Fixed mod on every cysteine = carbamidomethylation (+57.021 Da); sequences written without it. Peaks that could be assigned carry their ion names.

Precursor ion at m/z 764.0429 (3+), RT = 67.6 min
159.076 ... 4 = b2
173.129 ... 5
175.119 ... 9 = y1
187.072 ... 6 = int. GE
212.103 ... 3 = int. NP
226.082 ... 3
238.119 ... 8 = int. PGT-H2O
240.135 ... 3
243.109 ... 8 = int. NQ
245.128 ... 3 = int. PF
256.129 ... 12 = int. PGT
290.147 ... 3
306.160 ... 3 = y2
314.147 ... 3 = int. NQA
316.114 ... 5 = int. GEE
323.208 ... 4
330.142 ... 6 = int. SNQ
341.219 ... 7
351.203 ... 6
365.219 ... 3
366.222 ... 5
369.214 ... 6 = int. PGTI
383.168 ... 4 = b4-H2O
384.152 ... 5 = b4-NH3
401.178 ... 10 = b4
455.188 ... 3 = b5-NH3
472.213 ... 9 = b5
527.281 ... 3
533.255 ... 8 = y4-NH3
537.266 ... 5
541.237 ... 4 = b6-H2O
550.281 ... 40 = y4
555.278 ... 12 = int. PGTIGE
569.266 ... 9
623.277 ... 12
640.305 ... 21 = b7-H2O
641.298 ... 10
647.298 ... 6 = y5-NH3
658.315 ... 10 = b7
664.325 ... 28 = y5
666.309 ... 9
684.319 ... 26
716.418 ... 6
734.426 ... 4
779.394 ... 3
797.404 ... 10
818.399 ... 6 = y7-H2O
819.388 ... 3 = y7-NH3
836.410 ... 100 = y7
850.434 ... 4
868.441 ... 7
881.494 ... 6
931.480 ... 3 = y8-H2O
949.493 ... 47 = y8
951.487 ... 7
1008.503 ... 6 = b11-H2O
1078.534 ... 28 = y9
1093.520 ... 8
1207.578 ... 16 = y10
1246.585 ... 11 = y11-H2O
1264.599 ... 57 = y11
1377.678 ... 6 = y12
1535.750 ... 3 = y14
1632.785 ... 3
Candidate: ASNQASVPGTIGEELATNPFMR 99%
Formula: C97H156N28O34S
Monoisotopic mass: 2289.1059 Da
Error: +0.4 ppm
Bonds covered: 15 of 21
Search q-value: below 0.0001
From protein: hydroxyacylglutathione hydrolase (G4VRK1)
Protein positions: 211-232
Precursor neutral mass: 2289.107 Da
Residues the ladder does not order: A1-S2, N3-Q4, S6-V7, G9-T10, A16-T17, P19-F20

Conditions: In terms of species, the sample is from Schistosoma mansoni. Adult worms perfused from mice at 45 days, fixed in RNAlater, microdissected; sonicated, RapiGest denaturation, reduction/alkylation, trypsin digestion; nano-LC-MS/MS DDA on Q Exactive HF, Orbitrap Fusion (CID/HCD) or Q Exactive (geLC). Recorded for this sample: material: esophageal fragment; time: adult, 45 days after mouse infection. Digestion: trypsin.